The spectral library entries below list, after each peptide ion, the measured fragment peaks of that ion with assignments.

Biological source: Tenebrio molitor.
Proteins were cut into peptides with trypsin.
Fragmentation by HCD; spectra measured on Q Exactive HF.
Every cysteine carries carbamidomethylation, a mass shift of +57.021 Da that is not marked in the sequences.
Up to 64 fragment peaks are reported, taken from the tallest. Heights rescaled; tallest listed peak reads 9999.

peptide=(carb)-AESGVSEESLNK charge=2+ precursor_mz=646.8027
115.0505[5624] (b1)
129.1024[5258] (y1-H2O)
130.0867[2057] (y1-NH3)
133.0431[2082]
136.0759[2795]
141.0661[1203]
147.1130[3801] (y1)
158.0925[2793]
173.0923[1368]
173.1287[1631]
175.1191[1204]
177.1024[1299]
186.0877[2114]
197.1288[1894]
199.0715[1531]
200.0004[3293]
201.0873[1881]
201.1233[2142]
202.0819[999]
207.1120[940]
215.1390[9838]
216.0971[1481] (a2)
216.1394[968]
217.0822[1288]
225.1229[1432]
226.1179[1048]
230.1146[980]
243.1337[7558]
244.0932[5561] (b2)
244.1322[1723] (y2-NH3)
256.0938[1009]
258.1448[1465]
261.1556[2673] (y2)
262.1383[1783]
276.1561[1088]
290.1863[1014]
301.1513[1088]
313.1143[1686] (b3-H2O)
331.1246[909] (b3)
346.1245[1055] (internal-SEE)
370.1359[5639] (b4-H2O)
375.2226[1234]
388.1459[1982] (b4)
389.2389[951]
446.2622[2101]
460.2775[1620]
461.2733[2416] (y4)
561.2863[892]
585.2203[1289]
590.3159[1495] (y5)
603.3835[1644]
620.7372[1532]
689.3836[2531]
719.3630[1640] (y6)
735.3593[2627]
760.4202[1012]
806.3901[8749] (y7)
849.3940[2783]
905.4583[1813] (y8)
919.4044[1703]
935.4648[935]
936.4286[9999]
962.4825[2729] (y9)
1049.5123[6821] (y10)
Estimated probability: 0.85